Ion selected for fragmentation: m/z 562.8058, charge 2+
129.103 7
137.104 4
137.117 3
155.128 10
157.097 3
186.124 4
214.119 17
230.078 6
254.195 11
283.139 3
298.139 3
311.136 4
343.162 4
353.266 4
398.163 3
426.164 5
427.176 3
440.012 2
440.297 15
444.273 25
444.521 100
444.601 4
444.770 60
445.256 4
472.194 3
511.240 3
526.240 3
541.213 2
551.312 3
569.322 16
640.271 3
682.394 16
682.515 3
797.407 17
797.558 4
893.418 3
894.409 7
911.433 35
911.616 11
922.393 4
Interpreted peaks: 137.117 [y1-H2O], 155.128 [y1], 186.124 [a3], 214.119 [b3], 254.195 [y2], 311.136 [b4-NH3], 343.162 [int NDL], 353.266 [y3], 426.164 [b5-NH3], 440.297 [y4]
Peptide call: GGVNDLESVVK(+8.01) (confidence 99%)
Modifications: a heavy SILAC label on K11
Chemical formula: C41[13C]6H81N11[15N]2O18
Theoretical neutral mass: 1123.5965 Da
Matched intensity: 18%
Bonds covered: 5 of 10
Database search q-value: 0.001
Neutral mass: 1123.597 Da

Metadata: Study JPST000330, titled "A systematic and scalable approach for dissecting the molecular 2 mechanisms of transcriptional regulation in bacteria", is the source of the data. Taxon: Escherichia coli. The digestion used trypsin. Peptides were fragmented with HCD and the spectra were recorded on LTQ Orbitrap Elite.